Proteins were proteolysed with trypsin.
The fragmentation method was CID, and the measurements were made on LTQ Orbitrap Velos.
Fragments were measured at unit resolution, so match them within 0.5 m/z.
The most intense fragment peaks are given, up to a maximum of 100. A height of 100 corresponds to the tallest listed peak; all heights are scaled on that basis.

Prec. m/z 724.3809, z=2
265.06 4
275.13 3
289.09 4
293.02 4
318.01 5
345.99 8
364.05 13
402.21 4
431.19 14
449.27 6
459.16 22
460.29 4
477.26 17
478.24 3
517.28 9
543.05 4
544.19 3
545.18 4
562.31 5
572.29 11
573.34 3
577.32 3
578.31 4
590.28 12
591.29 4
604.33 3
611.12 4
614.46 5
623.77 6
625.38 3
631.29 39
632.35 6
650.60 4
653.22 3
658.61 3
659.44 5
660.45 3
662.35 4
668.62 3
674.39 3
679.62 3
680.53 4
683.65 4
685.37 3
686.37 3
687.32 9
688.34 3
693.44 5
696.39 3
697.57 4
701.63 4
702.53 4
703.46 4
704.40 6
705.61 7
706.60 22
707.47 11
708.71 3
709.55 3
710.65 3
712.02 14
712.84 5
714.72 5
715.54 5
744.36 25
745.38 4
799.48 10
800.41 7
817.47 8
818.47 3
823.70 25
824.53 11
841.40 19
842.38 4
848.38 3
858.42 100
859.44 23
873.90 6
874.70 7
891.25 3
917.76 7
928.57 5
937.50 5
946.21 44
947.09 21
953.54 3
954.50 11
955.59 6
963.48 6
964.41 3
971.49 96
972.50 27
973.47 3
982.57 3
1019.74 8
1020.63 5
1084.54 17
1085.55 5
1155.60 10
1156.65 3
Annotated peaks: 265.06 a2, 275.13 b2-18, 289.09 y2, 293.02 b2, 345.99 b3-18, 364.05 b3, 402.21 y3, 449.27 a4, 459.16 b4-18, 460.29 b4-18 iso1, 477.26 b4, 478.24 b4 iso1, 517.28 y4, 562.31 a5, 572.29 b5-18, 573.34 b5-18 iso1, 590.28 b5, 591.29 b5 iso1, 631.29 y5, 632.35 y5 iso1, 686.37 b6-18, 687.32 b6-17, 688.34 b6-17 iso1, 704.40 b6, 744.36 y6, 745.38 y6 iso1, 799.48 b7-18, 817.47 b7, 818.47 b7 iso1, 841.40 y7-17, 842.38 y7-17 iso1, 858.42 y7, 859.44 y7 iso1, 953.54 y8-18, 954.50 y8-17, 955.59 y8-17 iso1, 971.49 y8, 972.50 y8 iso1, 1084.54 y9, 1085.55 y9 iso1, 1155.60 y10, 1156.65 y10 iso1
Putative peptide: EYAIINLNDLNR, near certain
Mods: none; Molecular formula: C63H102N18O21; Monoisotopic mass: 1446.7467 Da; Matched intensity: 61%; Cleavages seen: 9 of 11; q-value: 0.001; Order not fixed by the main ion series: E1-Y2, N11-R12